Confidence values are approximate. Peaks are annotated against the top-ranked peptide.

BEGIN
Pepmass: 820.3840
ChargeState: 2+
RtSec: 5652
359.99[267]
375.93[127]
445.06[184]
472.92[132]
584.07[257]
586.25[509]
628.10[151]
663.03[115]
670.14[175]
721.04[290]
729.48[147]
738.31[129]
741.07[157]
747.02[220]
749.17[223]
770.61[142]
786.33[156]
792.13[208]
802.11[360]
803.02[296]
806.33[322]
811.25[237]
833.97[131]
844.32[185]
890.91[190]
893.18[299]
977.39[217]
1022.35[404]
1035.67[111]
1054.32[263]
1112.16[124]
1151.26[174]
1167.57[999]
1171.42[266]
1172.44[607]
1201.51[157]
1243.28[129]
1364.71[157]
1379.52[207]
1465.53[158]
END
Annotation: 586.25: y4, 749.17: y5 +Y, 806.33: y6 +G, 893.18: y7 +S, 1022.35: y8 +E, 1151.26: y9 +E, 1379.52: y11 +DL, 375.93: b3 +LFD, 747.02: b6 +LEE, 1054.32: b9 +SGY, 1201.51: b10 +F, 1364.71: b11 +Y, 1465.53: b12 +T, 811.25: parent-H2O++
Peptide call: LFDLEESGYFYTR (0.99)
Elemental formula: C77H106N16O24; Calculated mass: 1638.7566 Da; Mass error: -1.9 ppm; Matched intensity: 36%; Backbone bonds with an ion: 11 of 12; Neutral mass: 1638.753 Da; Residues the ladder does not order: L1-F2

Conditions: Enzyme: trypsin. Spectra were recorded on Orbitrap Fusion Lumos using CID fragmentation. Fragment tolerance: 0.5 m/z.